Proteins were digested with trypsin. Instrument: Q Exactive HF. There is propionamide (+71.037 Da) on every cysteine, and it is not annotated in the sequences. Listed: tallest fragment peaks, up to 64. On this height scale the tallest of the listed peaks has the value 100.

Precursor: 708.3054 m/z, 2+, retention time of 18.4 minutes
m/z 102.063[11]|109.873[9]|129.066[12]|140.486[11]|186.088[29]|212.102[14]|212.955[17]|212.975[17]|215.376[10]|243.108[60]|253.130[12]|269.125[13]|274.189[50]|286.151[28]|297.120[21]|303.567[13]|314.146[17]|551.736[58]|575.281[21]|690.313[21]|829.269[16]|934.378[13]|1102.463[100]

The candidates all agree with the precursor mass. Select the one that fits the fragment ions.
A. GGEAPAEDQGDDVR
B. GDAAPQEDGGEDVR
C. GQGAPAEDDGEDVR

Answer: C
Matched b and y ions stand at 1 for A, 2 for B and 9 for C.

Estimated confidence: 99%
Marked peaks:
- y2, 274.189
- y5, 575.281
- y6, 690.313
- y8, 934.378
- y10, 1102.463
- y10^2, 551.736
- b2, 186.088
- b3, 243.108
- b4, 314.146
- b4-NH3, 297.120
- a4, 286.151
- GA internal, 129.066